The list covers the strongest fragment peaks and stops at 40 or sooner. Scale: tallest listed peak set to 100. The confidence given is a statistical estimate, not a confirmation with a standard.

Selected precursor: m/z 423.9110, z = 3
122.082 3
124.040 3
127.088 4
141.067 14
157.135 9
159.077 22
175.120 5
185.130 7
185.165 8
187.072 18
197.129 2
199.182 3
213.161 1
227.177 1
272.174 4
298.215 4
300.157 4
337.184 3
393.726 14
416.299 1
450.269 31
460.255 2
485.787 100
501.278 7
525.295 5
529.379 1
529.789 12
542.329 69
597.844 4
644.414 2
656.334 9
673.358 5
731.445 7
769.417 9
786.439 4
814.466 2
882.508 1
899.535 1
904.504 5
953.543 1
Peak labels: y1 +R at 175.120, y2 +P at 272.174, y5 +MNR at 673.358, y5(2+) at 337.184, y6 +L at 786.439, y6(2+) at 393.726, y7 +L at 899.535, y7(2+) at 450.269, y8(2+) +A at 485.787, y9(2+) +I at 542.329, b2 +GE at 187.072, b3 +I at 300.157, y4-17 at 525.295, y5-17 at 656.334, y6-17 at 769.417, y7-17 at 882.508, y8-17 at 953.543, y10-18(2+) at 597.844, a2 at 159.077, internal IA-28 at 157.135, internal IA at 185.130, internal LL-28 at 199.182, internal LL at 227.177, internal IAL at 298.215
Ranked matches:
#1 GEIALLMNRPR	98%
Formula: C54H96N18O15S | Error: +7.0 ppm | Bonds covered: 7 of 10 | Neutral mass: 1268.711 Da | Order not shown by the fragments: G1-E2, M7-R9

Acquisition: Taxonomy: Homo sapiens. The experiment used HCD for fragmentation.